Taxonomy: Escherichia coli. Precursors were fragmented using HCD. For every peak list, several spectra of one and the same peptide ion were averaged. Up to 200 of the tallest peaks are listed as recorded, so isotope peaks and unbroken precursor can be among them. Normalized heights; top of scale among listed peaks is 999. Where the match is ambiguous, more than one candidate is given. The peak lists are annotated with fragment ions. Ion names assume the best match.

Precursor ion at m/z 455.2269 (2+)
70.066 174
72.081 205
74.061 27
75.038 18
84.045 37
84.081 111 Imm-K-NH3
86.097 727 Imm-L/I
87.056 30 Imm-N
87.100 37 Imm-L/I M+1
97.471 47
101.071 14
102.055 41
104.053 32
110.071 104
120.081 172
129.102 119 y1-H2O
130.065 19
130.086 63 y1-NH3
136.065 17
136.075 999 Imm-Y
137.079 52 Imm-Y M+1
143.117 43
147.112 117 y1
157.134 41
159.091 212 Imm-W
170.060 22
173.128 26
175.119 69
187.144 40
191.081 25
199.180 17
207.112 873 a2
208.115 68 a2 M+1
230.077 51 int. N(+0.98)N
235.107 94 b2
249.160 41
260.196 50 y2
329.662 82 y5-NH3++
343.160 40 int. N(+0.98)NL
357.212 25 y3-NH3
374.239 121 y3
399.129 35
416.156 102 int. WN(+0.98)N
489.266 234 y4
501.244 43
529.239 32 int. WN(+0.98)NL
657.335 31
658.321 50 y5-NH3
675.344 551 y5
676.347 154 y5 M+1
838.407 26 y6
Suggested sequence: AYWN(+0.98)NLK
Probability correct: 98%
Mods: deamidation on N4 | Formula: C43H60N10O12 | Monoisotopic mass: 908.4392 Da | Explained intensity: 79% | Protein: Glucans biosynthesis protein G (mdoG, P33136) | Position in protein: 69-75 | Protein's organism: Escherichia coli